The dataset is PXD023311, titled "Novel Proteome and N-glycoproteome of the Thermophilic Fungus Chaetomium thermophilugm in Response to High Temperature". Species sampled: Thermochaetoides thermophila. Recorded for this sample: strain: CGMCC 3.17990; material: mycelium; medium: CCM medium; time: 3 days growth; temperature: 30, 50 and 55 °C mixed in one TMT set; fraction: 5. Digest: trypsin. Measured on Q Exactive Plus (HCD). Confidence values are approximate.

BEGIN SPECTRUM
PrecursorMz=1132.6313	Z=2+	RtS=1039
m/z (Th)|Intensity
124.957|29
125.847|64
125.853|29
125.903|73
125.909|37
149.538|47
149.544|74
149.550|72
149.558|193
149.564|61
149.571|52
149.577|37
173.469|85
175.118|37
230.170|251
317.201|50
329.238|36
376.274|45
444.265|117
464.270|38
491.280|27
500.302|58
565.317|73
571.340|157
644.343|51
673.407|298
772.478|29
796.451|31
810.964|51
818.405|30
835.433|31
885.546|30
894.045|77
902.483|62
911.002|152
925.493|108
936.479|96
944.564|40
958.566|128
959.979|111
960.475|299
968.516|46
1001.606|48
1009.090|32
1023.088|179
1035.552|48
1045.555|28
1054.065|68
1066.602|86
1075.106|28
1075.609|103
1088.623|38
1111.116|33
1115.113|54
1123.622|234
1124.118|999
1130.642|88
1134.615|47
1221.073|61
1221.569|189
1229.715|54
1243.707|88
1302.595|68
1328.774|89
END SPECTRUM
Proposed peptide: [TMT6plex]-VDAEK[TMT6plex]EVVTK[TMT6plex]EESN
Est. probability: 99%
Other candidates: none
Theoretical neutral mass: 2263.2516 Da
Intensity explained: 49%
Cleavages seen: 12 of 13
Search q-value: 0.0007
Neutral mass: 2263.248 Da
Residues the ladder does not order: A3-E4
Peak labels: 835.43 -> y5 | 936.48 -> y6 | 1035.55 -> y7 | 1134.62 -> y8 | 810.96 -> y10++ | 911.00 -> y12++ | 968.52 -> y13++ | 329.24 -> b1 | 444.27 -> b2 | 644.34 -> b4 | 1001.61 -> b5 | 1130.64 -> b6 | 1229.72 -> b7 | 1328.77 -> b8 | 894.05 -> b10++ | 958.57 -> b11++ | 1023.09 -> b12++ | 1066.60 -> b13++ | 818.41 -> y5-NH3 | 902.48 -> y12-NH3++ | 1123.62 -> precursor-H2O++ | 1124.12 -> precursor-NH3++ | 230.17 -> intact tag